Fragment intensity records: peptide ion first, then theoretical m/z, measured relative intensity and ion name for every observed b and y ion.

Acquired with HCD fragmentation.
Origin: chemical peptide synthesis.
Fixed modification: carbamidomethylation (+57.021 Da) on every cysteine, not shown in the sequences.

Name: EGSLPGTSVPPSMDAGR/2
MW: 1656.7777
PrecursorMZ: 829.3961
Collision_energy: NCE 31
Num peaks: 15
175.119 1 y(1)
187.071 1 b(2)
274.103 11 b(3)
303.178 12 y(3)
387.187 1 b(4)
415.695 7 y(8)(2+)
636.306 8 y(13)(2+)
692.848 2 y(14)(2+)
733.330 6 y(7)
830.383 100 y(8)
929.451 7 y(9)
1016.483 10 y(10)
1117.531 6 y(11)
1174.552 8 y(12)
1271.605 49 y(13)

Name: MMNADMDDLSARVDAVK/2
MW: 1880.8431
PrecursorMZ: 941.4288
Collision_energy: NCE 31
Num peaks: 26
147.113 56 y(1)
246.181 26 y(2)
263.088 40 b(2)
317.218 50 y(3)
377.131 60 b(3)
432.245 9 y(4)
448.168 22 b(4)
531.314 10 y(5)
563.195 42 b(5)
660.335 38 y(12)(2+)
717.848 8 y(13)(2+)
753.367 32 y(14)(2+)
783.323 10 b(14)(2+)
809.263 8 b(7)
810.388 100 y(15)(2+)
818.842 9 b(15)(2+)
845.484 52 y(8)
875.909 56 y(16)(2+)
958.568 53 y(9)
1073.595 54 y(10)
1188.622 57 y(11)
1319.662 54 y(12)
1434.689 51 y(13)
1505.726 14 y(14)
1565.639 28 b(14)
1619.769 24 y(15)

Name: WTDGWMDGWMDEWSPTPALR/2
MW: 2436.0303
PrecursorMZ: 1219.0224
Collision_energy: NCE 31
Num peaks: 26
175.119 19 y(1)
288.134 9 b(2)
288.203 8 y(2)
359.240 4 y(3)
403.161 7 b(3)
456.293 66 y(4)
460.183 20 b(4)
557.341 7 y(5)
646.262 15 b(5)
654.393 100 y(6)
741.425 93 y(7)
777.302 11 b(6)
892.329 9 b(7)
927.505 37 y(8)
949.351 6 b(8)
1056.547 32 y(9)
1135.430 4 b(9)
1171.574 37 y(10)
1266.471 1 b(10)
1302.615 48 y(11)
1381.498 1 b(11)
1488.694 10 y(12)
1510.540 1 b(12)
1545.715 22 y(13)
1660.742 12 y(14)
1791.783 7 y(15)

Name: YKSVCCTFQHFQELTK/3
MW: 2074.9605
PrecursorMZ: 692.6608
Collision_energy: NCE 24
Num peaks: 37
147.113 5 y(1)
248.160 5 y(2)
292.166 25 b(2)
361.245 3 y(3)
379.198 3 b(3)
450.191 1 b(7)(2+)
451.740 4 y(7)(2+)
478.266 2 b(4)
490.287 2 y(4)
515.769 1 y(8)(2+)
523.725 1 b(8)(2+)
587.755 1 b(9)(2+)
589.304 1 y(9)(2+)
618.346 3 y(5)
638.297 19 b(5)
639.828 2 y(10)(2+)
656.284 4 b(10)(2+)
719.843 5 y(11)(2+)
729.818 2 b(11)(2+)
765.414 6 y(6)
793.848 1 b(12)(2+)
798.327 1 b(6)
799.858 18 y(12)(2+)
849.392 12 y(13)(2+)
858.369 5 b(13)(2+)
892.908 100 y(14)(2+)
899.375 1 b(7)
902.473 6 y(7)
914.911 4 b(14)(2+)
956.956 4 y(15)(2+)
965.435 3 b(15)(2+)
1030.532 2 y(8)
1046.443 1 b(8)
1174.502 1 b(9)
1177.600 1 y(9)
1278.648 1 y(10)
1438.678 1 y(11)

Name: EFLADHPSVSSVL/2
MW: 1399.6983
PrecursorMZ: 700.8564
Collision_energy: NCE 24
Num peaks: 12
132.102 59 y(1)
231.170 70 y(2)
277.118 48 b(2)
390.202 14 b(3)
585.775 41 b(11)(2+)
688.388 11 y(7)
713.325 8 b(6)
996.479 26 b(9)
1011.511 31 y(10)
1124.595 27 y(11)
1170.543 100 b(11)
1269.611 37 b(12)

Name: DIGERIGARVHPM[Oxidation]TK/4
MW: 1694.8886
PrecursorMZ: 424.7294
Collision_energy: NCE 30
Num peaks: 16
147.113 3 y(1)
229.118 3 b(2)
246.628 2 y(4)(2+)
248.160 2 y(2)
395.196 1 y(3)
402.223 1 b(11)(3+)
427.912 1 y(11)(3+)
470.926 2 y(12)(3+)
478.261 2 y(8)(2+)
489.933 100 y(13)(3+)
492.249 3 y(4)
506.771 1 y(9)(2+)
527.628 4 y(14)(3+)
534.301 1 b(10)(2+)
563.313 1 y(10)(2+)
602.831 2 b(11)(2+)

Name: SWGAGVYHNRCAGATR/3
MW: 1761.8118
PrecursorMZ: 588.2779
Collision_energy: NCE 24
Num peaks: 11
175.119 1 y(1)
274.119 20 b(2)
331.140 5 b(3)
402.177 2 b(4)
453.222 2 y(8)(2+)
521.752 3 y(9)(2+)
603.283 11 y(10)(2+)
652.817 3 y(11)(2+)
681.328 21 y(12)(2+)
716.847 8 y(13)(2+)
745.357 100 y(14)(2+)

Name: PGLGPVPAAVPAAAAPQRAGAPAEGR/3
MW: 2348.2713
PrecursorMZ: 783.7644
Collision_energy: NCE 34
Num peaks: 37
155.081 27 b(2)
175.119 4 y(1)
181.095 1 y(3)(2+)
232.140 14 y(2)
268.166 13 b(3)
325.187 16 b(4)
361.183 1 y(3)
422.240 6 b(5)
442.738 1 y(9)(2+)
521.308 12 b(6)
529.273 2 y(5)
555.294 1 y(11)(2+)
590.813 1 y(12)(2+)
600.310 1 y(6)
618.361 1 b(7)
626.331 1 y(13)(2+)
657.331 1 y(7)
661.850 1 y(14)(2+)
689.398 1 b(8)
697.368 1 y(15)(2+)
728.369 2 y(8)
745.895 34 y(16)(2+)
760.435 1 b(9)
795.429 6 y(17)(2+)
830.948 9 y(18)(2+)
859.504 1 b(10)
866.466 7 y(19)(2+)
914.992 100 y(20)(2+)
964.527 3 y(21)(2+)
1013.053 12 y(22)(2+)
1041.564 11 y(23)(2+)
1059.576 1 b(24)(2+)
1098.106 1 y(24)(2+)
1098.631 2 b(13)
1109.581 1 y(11)
1126.617 2 y(25)(2+)
1490.782 2 y(16)

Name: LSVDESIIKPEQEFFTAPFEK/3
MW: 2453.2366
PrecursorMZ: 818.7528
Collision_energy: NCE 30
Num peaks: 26
147.113 13 y(1)
201.123 15 b(2)
276.155 8 y(2)
300.192 22 b(3)
415.219 9 b(4)
520.277 100 y(4)
544.261 11 b(5)
558.274 5 y(9)(2+)
591.314 29 y(5)
631.293 11 b(6)
692.361 40 y(6)
735.351 35 y(12)(2+)
744.377 14 b(7)
799.398 55 y(13)(2+)
839.430 47 y(7)
855.940 42 y(14)(2+)
912.483 15 y(15)(2+)
955.999 43 y(16)(2+)
986.498 26 y(8)
1020.520 34 y(17)(2+)
1078.033 30 y(18)(2+)
1115.541 13 y(9)
1127.568 8 y(19)(2+)
1243.599 8 y(10)
1469.695 82 y(12)
1597.790 12 y(13)

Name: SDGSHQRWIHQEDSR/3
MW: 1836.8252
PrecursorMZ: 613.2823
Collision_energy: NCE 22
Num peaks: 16
262.151 58 y(2)
386.173 6 y(6)(2+)
477.712 2 b(8)(2+)
484.179 2 b(5)
506.221 2 y(4)
534.255 8 b(9)(2+)
602.784 11 b(10)(2+)
634.279 7 y(5)
666.813 4 b(11)(2+)
677.834 4 y(10)(2+)
731.335 2 b(12)(2+)
746.364 3 y(11)(2+)
771.338 7 y(6)
788.848 100 b(13)(2+)
818.390 2 y(13)(2+)
1067.502 3 b(9)

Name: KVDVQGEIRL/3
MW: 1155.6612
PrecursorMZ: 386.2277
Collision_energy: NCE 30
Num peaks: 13
132.102 100 y(1)
201.147 1 y(3)(2+)
228.171 35 b(2)
285.666 2 b(5)(2+)
288.203 35 y(2)
314.177 2 b(6)(2+)
343.198 35 b(3)
401.287 64 y(3)
442.266 37 b(4)
530.330 17 y(4)
587.351 72 y(5)
627.346 2 b(6)
715.410 2 y(6)